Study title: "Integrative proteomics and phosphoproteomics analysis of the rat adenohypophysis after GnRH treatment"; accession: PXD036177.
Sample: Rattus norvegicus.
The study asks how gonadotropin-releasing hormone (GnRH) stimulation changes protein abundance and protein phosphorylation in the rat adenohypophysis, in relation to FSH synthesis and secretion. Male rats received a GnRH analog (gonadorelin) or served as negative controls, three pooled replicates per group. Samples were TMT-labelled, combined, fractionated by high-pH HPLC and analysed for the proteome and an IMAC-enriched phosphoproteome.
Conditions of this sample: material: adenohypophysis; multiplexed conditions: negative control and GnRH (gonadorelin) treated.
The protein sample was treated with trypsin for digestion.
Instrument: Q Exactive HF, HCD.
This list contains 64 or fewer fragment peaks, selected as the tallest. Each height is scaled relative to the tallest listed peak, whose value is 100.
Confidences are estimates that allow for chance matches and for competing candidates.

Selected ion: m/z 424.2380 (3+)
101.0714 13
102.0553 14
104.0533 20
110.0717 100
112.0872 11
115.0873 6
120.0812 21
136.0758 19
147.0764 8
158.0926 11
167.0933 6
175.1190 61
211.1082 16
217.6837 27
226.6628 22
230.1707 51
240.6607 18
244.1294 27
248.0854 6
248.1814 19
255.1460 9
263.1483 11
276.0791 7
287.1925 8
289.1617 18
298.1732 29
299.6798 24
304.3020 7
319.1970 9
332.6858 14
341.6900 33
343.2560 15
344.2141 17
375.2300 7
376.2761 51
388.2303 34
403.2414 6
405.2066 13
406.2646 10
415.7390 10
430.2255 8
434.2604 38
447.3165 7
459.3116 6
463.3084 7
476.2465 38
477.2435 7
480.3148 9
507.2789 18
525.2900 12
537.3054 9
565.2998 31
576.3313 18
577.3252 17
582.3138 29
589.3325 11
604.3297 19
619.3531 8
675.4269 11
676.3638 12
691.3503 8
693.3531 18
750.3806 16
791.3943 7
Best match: (tmt)-LHDSLATER
Confidence: almost certain, 99%
Modifications: a TMT 6/10/11-plex tag on the N-terminus
Elemental formula: C51[13C]4H92N15[15N]O18
Calculated mass: 1269.6880 Da
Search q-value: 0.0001
Protein match: Signal peptidase complex subunit 2 (Spcs2, D3ZD11)
Taxon: Rattus norvegicus
Precursor neutral mass: 1269.692 Da
Order taken from the database: T7-E8
Ion assignments:
101.0714 13 none
102.0553 14 Imm-E
104.0533 20 none
110.0717 100 Imm-H
112.0872 11 Imm-R-NH3
115.0873 6 none
120.0812 21 none
136.0758 19 none
147.0764 8 none
158.0926 11 y(1)-NH3
167.0933 6 none
175.1190 61 y(1)
211.1082 16 none
217.6837 27 none
226.6628 22 none
230.1707 51 tag ion
240.6607 18 b(2) 2+
244.1294 27 none
248.0854 6 none
248.1814 19 none
255.1460 9 none
263.1483 11 none
276.0791 7 none
287.1925 8 none
289.1617 18 none
298.1732 29 b(3) 2+
299.6798 24 none
304.3020 7 none
319.1970 9 none
332.6858 14 b(4)-H2O 2+
341.6900 33 b(4) 2+
343.2560 15 b(1)
344.2141 17 none
375.2300 7 none
376.2761 51 none
388.2303 34 none
403.2414 6 none
405.2066 13 y(3)
406.2646 10 none
415.7390 10 none
430.2255 8 none
434.2604 38 none
447.3165 7 none
459.3116 6 none
463.3084 7 none
476.2465 38 y(4)
477.2435 7 none
480.3148 9 b(2)
507.2789 18 none
525.2900 12 none
537.3054 9 none
565.2998 31 none
576.3313 18 none
577.3252 17 b(3)-H2O
582.3138 29 none
589.3325 11 y(5)
604.3297 19 none
619.3531 8 none
675.4269 11 none
676.3638 12 y(6)
691.3503 8 none
693.3531 18 none
750.3806 16 none
791.3943 7 y(7)